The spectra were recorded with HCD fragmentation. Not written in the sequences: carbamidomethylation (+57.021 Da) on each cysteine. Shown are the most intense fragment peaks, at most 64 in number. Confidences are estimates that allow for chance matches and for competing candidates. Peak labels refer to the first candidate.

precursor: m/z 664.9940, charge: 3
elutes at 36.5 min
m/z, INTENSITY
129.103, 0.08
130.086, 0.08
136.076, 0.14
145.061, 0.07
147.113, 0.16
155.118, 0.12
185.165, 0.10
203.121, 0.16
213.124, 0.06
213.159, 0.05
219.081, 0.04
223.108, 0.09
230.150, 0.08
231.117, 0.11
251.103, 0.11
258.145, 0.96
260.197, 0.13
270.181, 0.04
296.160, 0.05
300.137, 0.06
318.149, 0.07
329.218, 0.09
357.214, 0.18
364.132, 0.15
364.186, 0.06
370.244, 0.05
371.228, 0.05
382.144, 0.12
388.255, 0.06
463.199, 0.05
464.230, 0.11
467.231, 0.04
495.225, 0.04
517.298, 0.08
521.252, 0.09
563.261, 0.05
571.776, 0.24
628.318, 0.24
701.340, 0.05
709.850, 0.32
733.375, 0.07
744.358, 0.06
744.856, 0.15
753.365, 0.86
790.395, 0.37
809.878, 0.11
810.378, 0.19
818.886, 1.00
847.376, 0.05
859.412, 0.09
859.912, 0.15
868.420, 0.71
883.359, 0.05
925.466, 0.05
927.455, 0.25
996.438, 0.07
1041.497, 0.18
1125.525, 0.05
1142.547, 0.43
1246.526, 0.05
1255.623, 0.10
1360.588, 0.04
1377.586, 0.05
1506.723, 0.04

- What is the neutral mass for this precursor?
  1991.960 Da. Working: subtract the proton mass 1.00728 from the m/z, then multiply by 3.

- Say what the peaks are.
  y1	147.113
y2	260.197
y3	388.255
y4	517.298
y6	733.375
y7	790.395
y8	927.455
y8++	464.230
y9	1041.497
y9++	521.252
y10	1142.547
y10++	571.776
y11	1255.623
y11++	628.318
y12++	709.850
y13++	753.365
y14++	818.886
y15++	868.420
b2	145.061
b3	258.145
b4	357.214
y1-H2O	129.103
y1-NH3	130.086
y3-H2O	370.244
y3-NH3	371.228
y10-NH3	1125.525
y10-NH3++	563.261
y12-NH3++	701.340
y13-H2O++	744.358
y13-NH3++	744.856
y14-H2O++	809.878
y14-NH3++	810.378
y15-H2O++	859.412
y15-NH3++	859.912
a3	230.150
a4	329.218
int. IV-CO	185.165
int. VM-CO	203.121
int. IV	213.159
int. MS	219.081
int. SY-CO	223.108
int. VM	231.117
int. SY	251.103
int. GIV	270.181
int. VMS-H2O	300.137
int. VMS	318.149
int. MSY-H2O	364.132
int. SYI	364.186
int. MSY	382.144
int. MSYI	495.225
Imm-Y	136.076

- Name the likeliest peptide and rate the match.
  SGIVMSYITNHGSEEQIK
Probability correct: 0.99